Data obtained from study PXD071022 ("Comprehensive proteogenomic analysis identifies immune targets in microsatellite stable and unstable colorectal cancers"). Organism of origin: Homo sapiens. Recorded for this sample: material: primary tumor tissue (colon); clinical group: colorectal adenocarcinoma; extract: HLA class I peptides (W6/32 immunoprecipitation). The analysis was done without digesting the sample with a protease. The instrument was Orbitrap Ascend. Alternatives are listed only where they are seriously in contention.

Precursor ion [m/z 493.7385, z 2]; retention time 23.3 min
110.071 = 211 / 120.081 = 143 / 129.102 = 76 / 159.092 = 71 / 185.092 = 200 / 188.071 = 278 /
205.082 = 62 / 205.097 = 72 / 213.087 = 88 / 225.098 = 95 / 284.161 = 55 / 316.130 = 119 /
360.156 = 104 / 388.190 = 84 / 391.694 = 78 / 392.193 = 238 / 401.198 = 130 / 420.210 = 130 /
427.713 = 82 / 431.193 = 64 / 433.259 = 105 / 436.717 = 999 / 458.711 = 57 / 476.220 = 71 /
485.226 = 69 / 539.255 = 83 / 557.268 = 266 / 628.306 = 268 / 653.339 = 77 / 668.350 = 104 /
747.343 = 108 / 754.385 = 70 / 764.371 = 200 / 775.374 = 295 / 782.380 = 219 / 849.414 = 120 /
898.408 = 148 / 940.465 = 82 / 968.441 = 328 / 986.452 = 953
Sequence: HSKATQEW [0.95]
Modified residues: none
Bonds covered: 4 of 7
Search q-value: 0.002
Species: Homo sapiens
Observed mass: 985.462 Da
Order not shown by the fragments: K3-Q6
Assigned peaks: y(1) at 205.097 | y(7) at 849.414 | b(2) at 225.098 | b(6) at 653.339 | b(7) at 782.380 | b(7)++ at 391.694 | y(2)-H2O at 316.130 | b(7)-H2O at 764.371 | a(7) at 754.385 | precursor-NH3++ at 485.226 | immonium H at 110.071 | immonium W at 159.092
Likely also present: DPFAHSKDA/2 at m/z 494.23, with y(2) at 205.082 | b(2) at 213.087 | b(3) at 360.156 | y(4) at 420.210 | b(4) at 431.193 | y(5) at 557.268 | y(6) at 628.306 | y(7) at 775.374 | b(8) at 898.408